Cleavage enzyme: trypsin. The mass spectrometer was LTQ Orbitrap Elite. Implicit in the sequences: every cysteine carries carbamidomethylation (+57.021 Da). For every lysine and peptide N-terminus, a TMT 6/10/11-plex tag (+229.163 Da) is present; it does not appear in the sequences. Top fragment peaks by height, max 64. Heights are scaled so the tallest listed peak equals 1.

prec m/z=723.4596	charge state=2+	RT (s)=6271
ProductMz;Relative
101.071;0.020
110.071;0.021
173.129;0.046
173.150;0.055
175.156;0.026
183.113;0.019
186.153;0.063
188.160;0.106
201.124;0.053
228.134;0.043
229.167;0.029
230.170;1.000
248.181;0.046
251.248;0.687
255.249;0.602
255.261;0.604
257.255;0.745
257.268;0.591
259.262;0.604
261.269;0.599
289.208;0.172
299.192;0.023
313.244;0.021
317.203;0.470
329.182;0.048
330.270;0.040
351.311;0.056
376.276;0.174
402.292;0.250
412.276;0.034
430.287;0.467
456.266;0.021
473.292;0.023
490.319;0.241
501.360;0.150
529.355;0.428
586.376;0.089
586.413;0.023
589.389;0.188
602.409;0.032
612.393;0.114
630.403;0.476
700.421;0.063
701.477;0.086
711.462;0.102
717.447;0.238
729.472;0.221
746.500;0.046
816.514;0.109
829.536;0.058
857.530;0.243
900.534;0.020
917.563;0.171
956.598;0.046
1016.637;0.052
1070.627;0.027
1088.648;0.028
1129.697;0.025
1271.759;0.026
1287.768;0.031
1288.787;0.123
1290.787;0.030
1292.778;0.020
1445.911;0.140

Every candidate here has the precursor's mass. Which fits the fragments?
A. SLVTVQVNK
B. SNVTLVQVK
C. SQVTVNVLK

SLVTVQVNK, labeled A. Totals of matched b and y ions: 14 for A, 4 for B and 4 for C.

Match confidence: very high
Annotation: whole tag (230.170); b4 (630.403); b1 (317.203); b2 (430.287); b3 (529.355); a2 (402.292); b6 (857.530); y2 (490.319); y4 (717.447); b5 (729.472); y3 (589.389); y1 (376.276); a1 (289.208); y6 (917.563); a3 (501.360); prec (1445.911); b4-18 (612.393); y5 (816.514); b5-18 (711.462); a5 (701.477); y4-17 (700.421); a6 (829.536); y7 (1016.637); int TVQ (329.182); b7 (956.598); b2-18 (412.276); a4 (602.409); y2-17 (473.292); immonium Q (101.071); y6-17 (900.534)